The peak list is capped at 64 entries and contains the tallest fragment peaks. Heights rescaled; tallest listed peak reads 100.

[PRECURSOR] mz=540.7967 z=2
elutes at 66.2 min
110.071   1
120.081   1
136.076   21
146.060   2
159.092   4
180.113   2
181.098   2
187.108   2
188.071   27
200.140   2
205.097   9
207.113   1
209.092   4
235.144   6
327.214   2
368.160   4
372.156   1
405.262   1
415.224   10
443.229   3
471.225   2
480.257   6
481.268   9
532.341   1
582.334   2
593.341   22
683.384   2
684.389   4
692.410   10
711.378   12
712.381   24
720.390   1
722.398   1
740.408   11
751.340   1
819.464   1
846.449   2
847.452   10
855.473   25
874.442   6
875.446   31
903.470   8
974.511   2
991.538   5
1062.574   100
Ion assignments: 480.257 (y4) | 593.341 (y5) | 692.410 (y6) | 855.473 (y7) | 991.538 (b8) | 209.092 (b2-NH3) | 372.156 (b3-NH3) | 471.225 (b4-NH3) | 740.408 (b6-NH3) | 903.470 (b7-NH3) | 974.511 (b8-NH3) | 136.076 (imm Y)
Possible identities:
* QPYVLRYAA [very strong, 99%]
Monoisotopic mass: 1079.5764 Da
Matched intensity: 29%
Backbone bonds with an ion: 5 of 8
Organism: Homo sapiens
Observed mass: 1079.579 Da
Order taken from the database: Q1-P2, R6-A8

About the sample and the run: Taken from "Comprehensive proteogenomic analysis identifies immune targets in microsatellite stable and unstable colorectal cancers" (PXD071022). Source organism: Homo sapiens. Sample details: material: primary tumor tissue (colon); clinical group: colorectal adenocarcinoma; extract: HLA class I peptides (W6/32 immunoprecipitation). Peptides analyzed as is, no protease digest. Instrument | Orbitrap Ascend.